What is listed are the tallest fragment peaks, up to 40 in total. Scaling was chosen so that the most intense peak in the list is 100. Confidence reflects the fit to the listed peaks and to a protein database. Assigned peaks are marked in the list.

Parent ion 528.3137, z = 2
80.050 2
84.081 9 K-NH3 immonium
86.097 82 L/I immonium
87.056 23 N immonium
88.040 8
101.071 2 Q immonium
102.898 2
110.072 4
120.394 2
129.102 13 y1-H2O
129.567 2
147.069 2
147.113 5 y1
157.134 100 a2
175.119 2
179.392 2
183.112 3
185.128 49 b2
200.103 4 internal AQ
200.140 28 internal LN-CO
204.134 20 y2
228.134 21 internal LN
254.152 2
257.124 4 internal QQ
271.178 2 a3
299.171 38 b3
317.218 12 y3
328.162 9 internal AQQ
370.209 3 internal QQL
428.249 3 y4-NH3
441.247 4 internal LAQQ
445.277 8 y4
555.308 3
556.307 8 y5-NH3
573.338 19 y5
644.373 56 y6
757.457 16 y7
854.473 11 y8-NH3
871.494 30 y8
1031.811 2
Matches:
* ALNLAQQLGK (99%)
Modifications: none
Molecular formula: C46H82N14O14
Theoretical neutral mass: 1054.6135 Da
Error: -0.6 ppm
Neutral mass: 1054.613 Da

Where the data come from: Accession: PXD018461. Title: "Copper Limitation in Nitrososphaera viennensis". Sampled organism(s): Nitrososphaera viennensis EN76. Recorded for this sample: strain: EN76; material: cells; treatment: copper limitation (TETA chelator); time: 13 days; extract: TRIzol protein extract. Digested with trypsin. Instrument for these spectra: Q Exactive Plus. Fragments with a clear isotope pattern were recalculated as singly charged ions.